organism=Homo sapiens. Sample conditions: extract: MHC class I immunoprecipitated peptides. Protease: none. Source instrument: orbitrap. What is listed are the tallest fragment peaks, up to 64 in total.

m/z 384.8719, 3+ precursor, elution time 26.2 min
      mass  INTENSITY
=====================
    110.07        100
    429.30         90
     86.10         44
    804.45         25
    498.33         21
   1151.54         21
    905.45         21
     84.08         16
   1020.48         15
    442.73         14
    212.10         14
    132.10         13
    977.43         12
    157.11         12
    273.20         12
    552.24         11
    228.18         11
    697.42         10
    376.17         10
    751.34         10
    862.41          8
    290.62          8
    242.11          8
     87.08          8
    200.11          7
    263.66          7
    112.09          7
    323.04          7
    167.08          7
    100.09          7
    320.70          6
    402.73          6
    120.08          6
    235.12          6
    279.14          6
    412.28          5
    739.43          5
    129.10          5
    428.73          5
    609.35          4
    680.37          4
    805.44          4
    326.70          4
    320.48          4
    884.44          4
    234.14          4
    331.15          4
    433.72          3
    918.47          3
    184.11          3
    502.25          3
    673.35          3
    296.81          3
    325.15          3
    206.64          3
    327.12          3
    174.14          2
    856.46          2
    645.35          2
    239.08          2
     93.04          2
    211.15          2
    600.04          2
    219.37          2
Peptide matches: {"HPNPNRPAHL": "highly likely"}
Mods: none
Mass error: -0.8 ppm
Intensity explained: 34%
Backbone bonds with an ion: 4 of 9
Source protein: Apoptosis-resistant E3 ubiquitin protein ligase 1 (AREL1, O15033)
Taxon: Homo sapiens
Precursor neutral mass: 1151.594 Da
Stretches of unproven order: H1-P2, P4-A8
What each peak is:
mz,ion
86.10,immonium L/I
110.07,immonium H
112.09,immonium R-NH3
132.10,y1
235.12,b2
331.15,b3-H2O
402.73,y7^2
433.72,b8-H2O^2
442.73,b8^2
502.25,b9-H2O^2
804.45,y7
884.44,b8